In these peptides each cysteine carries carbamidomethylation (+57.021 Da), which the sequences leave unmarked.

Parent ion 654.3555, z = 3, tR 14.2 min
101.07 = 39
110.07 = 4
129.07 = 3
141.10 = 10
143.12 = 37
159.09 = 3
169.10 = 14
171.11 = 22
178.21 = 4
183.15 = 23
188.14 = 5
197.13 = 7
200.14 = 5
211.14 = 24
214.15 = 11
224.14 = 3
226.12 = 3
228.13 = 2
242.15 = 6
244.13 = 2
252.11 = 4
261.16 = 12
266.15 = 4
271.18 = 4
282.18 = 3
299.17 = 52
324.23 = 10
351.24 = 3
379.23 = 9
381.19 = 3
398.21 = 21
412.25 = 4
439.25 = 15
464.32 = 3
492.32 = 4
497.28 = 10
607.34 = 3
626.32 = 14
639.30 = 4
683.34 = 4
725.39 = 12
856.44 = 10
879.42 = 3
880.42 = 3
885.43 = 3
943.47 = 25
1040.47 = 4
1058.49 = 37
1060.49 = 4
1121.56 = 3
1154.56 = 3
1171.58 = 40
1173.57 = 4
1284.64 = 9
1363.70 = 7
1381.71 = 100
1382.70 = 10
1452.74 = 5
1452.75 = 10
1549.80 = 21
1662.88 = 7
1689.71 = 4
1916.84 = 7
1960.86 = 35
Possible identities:
1) GLQLPAPLLDSMVEVHNK	0.99
Modifications: none
Molecular formula: C87H145N23O26S
Theoretical neutral mass: 1960.0452 Da
Intensity explained: 82%
Bonds covered: 14 of 17
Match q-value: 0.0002
Observed mass: 1960.045 Da
Residues the ladder does not order: G1-L2, P7-L8, N17-K18
Identified fragments: 101.07 -> immonium Q, 110.07 -> immonium H, 141.10 -> int. PA-CO, 143.12 -> a2, 169.10 -> int. PA, 171.11 -> b2, 183.15 -> int. LP-CO, 211.14 -> int. LP, 214.15 -> int. LQ-CO, 242.15 -> int. LQ, 244.13 -> y2-NH3, 252.11 -> int. HN, 261.16 -> y2, 266.15 -> int. PAP, 271.18 -> a3, 282.18 -> int. LPA, 299.17 -> b3, 324.23 -> int. PLL, 379.23 -> int. LPAP, 381.19 -> y3-NH3, 398.21 -> y3, 412.25 -> b4, 439.25 -> int. PLLD, 492.32 -> int. PAPLL, 497.28 -> y4, 607.34 -> int. PAPLLD, 626.32 -> y5, 725.39 -> y6, 856.44 -> y7, 943.47 -> y8, 1058.49 -> y9, 1154.56 -> y10-NH3, 1171.58 -> y10, 1363.70 -> y12-H2O, 1381.71 -> y12, 1452.75 -> y13, 1549.80 -> y14, 1662.88 -> y15

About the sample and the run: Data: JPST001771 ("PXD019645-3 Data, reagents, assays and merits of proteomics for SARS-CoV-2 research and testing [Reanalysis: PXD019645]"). Cell lysates digested, peptides fractionated into many fractions (possibly stable isotope labelled), analysed by LC-MS/MS on an Orbitrap Fusion Lumos; reanalysed with MaxQuant. Sample details: material: cells. Enzyme: trypsin. Acquired on Orbitrap Fusion Lumos.